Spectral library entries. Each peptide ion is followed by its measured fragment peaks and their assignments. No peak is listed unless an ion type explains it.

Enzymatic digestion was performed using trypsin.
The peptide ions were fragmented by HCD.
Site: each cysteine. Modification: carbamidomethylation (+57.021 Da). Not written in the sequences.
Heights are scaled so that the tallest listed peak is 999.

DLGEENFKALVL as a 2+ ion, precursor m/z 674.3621
159.077 51 int. GE-CO
187.071 131 int. GE
201.123 999 a2
229.118 283 b2
231.170 319 y2
244.093 51 int. EN
276.171 50 int. FK
286.139 106 b3
412.291 66 int. KALV
415.183 76 b4
502.736 123 b9++
543.386 65 y5
559.280 216 b10++
600.301 59 b11-NH3++
608.814 301 b11++
658.266 42 b6
665.356 52 p-H2O++
804.497 52 y7
805.335 129 b7
933.428 46 b8
933.540 113 y8
986.453 59 b9-H2O
1004.468 366 b9
1100.529 47 b10-NH3
1117.552 661 b10
1119.603 183 y10
1216.621 132 b11
Chance of being right: 99%